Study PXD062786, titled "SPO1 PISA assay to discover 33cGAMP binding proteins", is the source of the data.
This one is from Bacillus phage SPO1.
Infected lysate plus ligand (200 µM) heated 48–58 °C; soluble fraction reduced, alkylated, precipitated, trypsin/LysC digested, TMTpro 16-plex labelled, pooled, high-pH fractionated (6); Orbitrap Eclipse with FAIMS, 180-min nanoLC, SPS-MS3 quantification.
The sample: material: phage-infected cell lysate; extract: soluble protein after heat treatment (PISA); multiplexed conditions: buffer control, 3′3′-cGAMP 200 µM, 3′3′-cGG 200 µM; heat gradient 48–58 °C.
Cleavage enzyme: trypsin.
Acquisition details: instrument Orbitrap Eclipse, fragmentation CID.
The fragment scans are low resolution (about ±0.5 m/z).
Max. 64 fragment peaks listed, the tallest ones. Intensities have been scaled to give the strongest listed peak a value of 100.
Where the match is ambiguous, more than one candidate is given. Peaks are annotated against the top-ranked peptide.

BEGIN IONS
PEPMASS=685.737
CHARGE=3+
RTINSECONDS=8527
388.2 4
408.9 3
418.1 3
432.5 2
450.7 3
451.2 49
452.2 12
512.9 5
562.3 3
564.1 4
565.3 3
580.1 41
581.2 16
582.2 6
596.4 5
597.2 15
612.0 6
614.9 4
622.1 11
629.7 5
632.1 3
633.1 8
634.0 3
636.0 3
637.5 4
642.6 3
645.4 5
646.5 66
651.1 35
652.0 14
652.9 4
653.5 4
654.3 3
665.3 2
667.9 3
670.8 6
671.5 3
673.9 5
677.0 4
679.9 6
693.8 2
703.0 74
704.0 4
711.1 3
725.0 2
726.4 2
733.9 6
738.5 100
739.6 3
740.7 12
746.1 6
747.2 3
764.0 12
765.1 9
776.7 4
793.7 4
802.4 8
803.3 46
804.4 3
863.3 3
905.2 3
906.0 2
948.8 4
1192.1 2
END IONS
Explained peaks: 418.1 b1, 451.2 y1, 452.2 y1 13C, 580.1 y2, 597.2 b8^2, 646.5 b9^2, 651.1 y3, 652.0 y3 13C, 703.0 b10^2, 738.5 b11^2, 764.0 y4, 803.3 b12^2, 863.3 y5, 905.2 b5
Best hit: [+304.2071]-IYVPQTGEVIAEK[+304.2071] (0.99)
Modified residues: a TMTpro tag on the N-terminus and a TMTpro tag on K13
Molecular formula: C82[13C]14H157N17[15N]4O27
Share of listed intensity explained: 67%
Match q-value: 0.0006
Observed mass: 2054.189 Da